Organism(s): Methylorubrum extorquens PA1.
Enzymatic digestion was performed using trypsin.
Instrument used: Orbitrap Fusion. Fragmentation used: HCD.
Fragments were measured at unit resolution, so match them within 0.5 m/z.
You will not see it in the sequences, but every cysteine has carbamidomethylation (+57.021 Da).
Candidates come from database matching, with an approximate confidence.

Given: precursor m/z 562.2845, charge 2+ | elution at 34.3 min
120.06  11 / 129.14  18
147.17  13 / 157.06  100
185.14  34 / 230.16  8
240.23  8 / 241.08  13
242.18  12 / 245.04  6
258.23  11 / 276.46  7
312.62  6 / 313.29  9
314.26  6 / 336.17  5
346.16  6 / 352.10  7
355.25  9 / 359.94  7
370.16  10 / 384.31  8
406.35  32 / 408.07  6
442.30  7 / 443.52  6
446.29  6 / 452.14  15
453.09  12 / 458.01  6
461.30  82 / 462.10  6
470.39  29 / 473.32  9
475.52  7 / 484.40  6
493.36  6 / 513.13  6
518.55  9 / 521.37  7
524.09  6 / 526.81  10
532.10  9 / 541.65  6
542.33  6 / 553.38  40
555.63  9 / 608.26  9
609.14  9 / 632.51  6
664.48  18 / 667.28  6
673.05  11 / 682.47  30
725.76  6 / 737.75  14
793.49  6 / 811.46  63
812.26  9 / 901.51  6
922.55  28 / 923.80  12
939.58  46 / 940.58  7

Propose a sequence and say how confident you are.
ALQEEFGTTK - 0.99

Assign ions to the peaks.
y1 147.17; y4 406.35; y6 682.47; y7 811.46; y8 939.58; y8(2+) 470.39; y9(2+) 526.81; b2 185.14; b3 313.29; b4 442.30; y1-H2O 129.14; y2-H2O 230.16; y6-H2O 664.48; y7-H2O 793.49; y8-NH3 922.55; y8-H2O(2+) 461.30; a2 157.06; imm. F 120.06; y7 isotope 812.26; y8 isotope 940.58

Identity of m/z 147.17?
The identity of the m/z 147.17 peak is y1: the last residue (K), charge 1+.

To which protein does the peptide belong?
Putative pyridoxamine 5'-phosphate oxidase, putative flavin-nucleotide-binding protein (TK0001_0051, A0A2N9AH12), residues 11 to 20; the same sequence is also encoded elsewhere (other genes: 2).